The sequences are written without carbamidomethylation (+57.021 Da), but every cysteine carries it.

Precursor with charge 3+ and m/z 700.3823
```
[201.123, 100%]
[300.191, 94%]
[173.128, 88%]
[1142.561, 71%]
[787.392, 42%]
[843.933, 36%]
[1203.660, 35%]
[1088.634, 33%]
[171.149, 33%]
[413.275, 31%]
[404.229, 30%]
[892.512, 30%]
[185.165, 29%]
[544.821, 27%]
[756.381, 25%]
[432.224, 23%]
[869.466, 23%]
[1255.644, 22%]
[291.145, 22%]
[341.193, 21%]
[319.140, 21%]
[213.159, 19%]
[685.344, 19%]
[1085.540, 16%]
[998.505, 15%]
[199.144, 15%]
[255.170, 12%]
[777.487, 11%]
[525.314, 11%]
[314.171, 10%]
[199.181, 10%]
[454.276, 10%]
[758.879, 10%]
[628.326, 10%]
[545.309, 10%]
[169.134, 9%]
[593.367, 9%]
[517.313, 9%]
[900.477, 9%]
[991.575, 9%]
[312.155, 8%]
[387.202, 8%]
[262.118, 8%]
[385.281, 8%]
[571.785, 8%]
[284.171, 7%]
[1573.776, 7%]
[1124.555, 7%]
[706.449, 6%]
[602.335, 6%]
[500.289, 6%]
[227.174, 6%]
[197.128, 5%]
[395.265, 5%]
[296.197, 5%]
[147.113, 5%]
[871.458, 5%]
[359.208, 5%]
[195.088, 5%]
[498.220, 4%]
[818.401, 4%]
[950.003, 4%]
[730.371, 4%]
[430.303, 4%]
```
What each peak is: {"y1 +K": 147.11, "y2 +H": 284.17, "y3 +G": 341.19, "y4 +L": 454.28, "y5 +A": 525.31, "y6 +C": 685.34, "y7 +A": 756.38, "y8 +L": 869.47, "y9 +E": 998.51, "y10 +S": 1085.54, "y11 +G": 1142.56, "y11++": 571.79, "y12 +L": 1255.64, "y12++": 628.33, "y14++ +GF": 730.37, "y15++ +G": 758.88, "y16 +G": 1573.78, "y16++": 787.39, "y17++ +I": 843.93, "y18++ +I": 900.48, "y19++ +V": 950.00, "b2 +SI": 201.12, "b3 +V": 300.19, "b4 +I": 413.28, "y11-H2O": 1124.56, "b4-H2O": 395.27, "a2": 173.13, "a4": 385.28, "internal-IV-CO": 185.17, "internal-GH": 195.09, "internal-II-CO": 199.18, "internal-IV": 213.16, "internal-II": 227.17, "internal-GGF": 262.12, "internal-ELA": 314.17, "internal-GGGF": 319.14}
Assignment: SIVIIGGGFLGSELACALGHK, very high, 99%
Mods: only the fixed ones
Theoretical neutral mass: 2098.1245 Da
Precursor error: +0.3 ppm
Explained intensity: 68%
Protein's organism: Nematostella vectensis
Precursor neutral mass: 2098.125 Da
Order not fixed by the main ion series: S1-I2, G8-F9

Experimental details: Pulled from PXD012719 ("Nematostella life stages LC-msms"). The sample originates from Nematostella vectensis. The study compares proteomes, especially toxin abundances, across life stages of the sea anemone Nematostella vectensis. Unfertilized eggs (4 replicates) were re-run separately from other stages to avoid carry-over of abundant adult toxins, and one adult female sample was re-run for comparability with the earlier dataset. Cleaved with trypsin. MS instrument: Q Exactive | fragmentation: HCD.